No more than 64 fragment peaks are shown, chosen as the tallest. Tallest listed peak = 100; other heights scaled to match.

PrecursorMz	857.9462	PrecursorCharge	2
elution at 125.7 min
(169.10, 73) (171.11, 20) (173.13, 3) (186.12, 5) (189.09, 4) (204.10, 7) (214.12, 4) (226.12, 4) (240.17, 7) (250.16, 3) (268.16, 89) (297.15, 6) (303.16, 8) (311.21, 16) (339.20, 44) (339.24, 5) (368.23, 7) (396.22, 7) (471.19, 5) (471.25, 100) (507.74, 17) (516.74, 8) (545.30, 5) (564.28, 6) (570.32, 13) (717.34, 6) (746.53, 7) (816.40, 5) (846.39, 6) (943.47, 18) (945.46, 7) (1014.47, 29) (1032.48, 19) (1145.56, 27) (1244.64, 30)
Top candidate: TSIKDGDEVSIVPAVAGG
Match confidence: firm
Mods: none | Molecular formula: C73H123N19O28 | Theoretical neutral mass: 1713.8785 Da | Precursor error: -0.4 ppm | Share of listed intensity explained: 85% | Bonds covered: 10 of 17 | Observed mass: 1713.878 Da | Order taken from the database: T1-S2, I3-D5, G6-D7, P13-A14, A16-G18
Matched peaks: [(204.10, "y3 +AGG"), (303.16, "y4 +V"), (471.25, "y6 +PA"), (570.32, "y7 +V"), (189.09, "b2 +TS"), (545.30, "b5 +IKD"), (717.34, "b7 +GD"), (846.39, "b8 +E"), (945.46, "b9 +V"), (1032.48, "b10 +S"), (516.74, "b10++"), (1145.56, "b11 +I"), (1244.64, "b12 +V"), (1014.47, "b10-H2O"), (507.74, "b10-H2O++"), (564.28, "b11-H2O++"), (169.10, "int PA"), (171.11, "int AV"), (268.16, "int VPA"), (339.20, "int PAVA"), (396.22, "int PAVAG")]

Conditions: Field populations of the nitrogen-fixing cyanobacterium Trichodesmium were sampled over a diel cycle in the subtropical Atlantic to follow day-night oscillations of the proteome. Colonies were collected in biological triplicate at several time points, and the study asks how photosynthesis and nitrogen fixation can occur together during the day. Conditions of this sample: organism: Trichodesmium; material: colonies of mixed morphology; setting: open ocean surface, subtropical Atlantic; extract: SDS protein extract, tryptic digest. The proteins underwent trypsin digestion. Mass spectrometer: Q Exactive HF.